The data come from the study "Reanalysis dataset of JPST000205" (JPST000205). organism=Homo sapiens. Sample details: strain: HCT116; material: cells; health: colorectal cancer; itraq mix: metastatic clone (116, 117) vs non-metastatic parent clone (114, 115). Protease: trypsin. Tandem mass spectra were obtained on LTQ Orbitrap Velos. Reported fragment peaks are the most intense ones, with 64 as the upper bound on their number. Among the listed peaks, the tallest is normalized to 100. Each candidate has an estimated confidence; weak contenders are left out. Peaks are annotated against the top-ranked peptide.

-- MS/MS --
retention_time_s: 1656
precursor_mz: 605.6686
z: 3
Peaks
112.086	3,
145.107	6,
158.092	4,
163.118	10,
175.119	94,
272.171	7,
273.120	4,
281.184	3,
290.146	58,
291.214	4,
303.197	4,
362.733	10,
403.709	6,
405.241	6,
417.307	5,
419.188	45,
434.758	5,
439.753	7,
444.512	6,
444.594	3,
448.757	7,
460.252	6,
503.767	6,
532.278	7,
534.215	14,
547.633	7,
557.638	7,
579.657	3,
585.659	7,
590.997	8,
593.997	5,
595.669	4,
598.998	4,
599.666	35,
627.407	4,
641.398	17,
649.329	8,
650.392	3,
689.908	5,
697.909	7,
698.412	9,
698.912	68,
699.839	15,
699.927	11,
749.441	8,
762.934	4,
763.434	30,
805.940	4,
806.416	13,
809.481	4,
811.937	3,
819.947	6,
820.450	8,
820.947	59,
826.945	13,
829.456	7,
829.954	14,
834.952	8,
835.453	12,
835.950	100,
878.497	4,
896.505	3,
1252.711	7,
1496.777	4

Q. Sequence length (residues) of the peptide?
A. 12 residues in total.

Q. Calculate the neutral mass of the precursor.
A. 1813.984 Da, which is the difference m/z − 1.00728 multiplied by 3.

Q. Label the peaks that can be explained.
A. imm(R-17) (112.09); y1-17 (158.09); y1 (175.12); y2-17 (273.12); y2 (290.15); b3(2+) (303.20); y5(2+) (403.71); b5(2+) (405.24); b1 (417.31); y3 (419.19); b6-18(2+) (439.75); b6(2+) (448.76); y6(2+) (460.25); y7(2+) (503.77); y8(2+) (532.28); y4 (534.22); precursor-18(3+) (599.67); b8(2+) (641.40); y10(2+) (649.33); b9-18(2+) (689.91); b9(2+) (698.91); b10(2+) (763.43); y5 (806.42); b5 (809.48); b11-18(2+) (811.94); b11(2+) (820.95); b6-18 (878.50); b6 (896.51)

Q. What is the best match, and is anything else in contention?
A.
1. [+144.1021]-K[+144.1021]TSFGSLK[+144.1021]DEDR	0.99

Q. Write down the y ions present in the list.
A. y1, y2, y3, y4, y5, y6, y7, y8 and y10.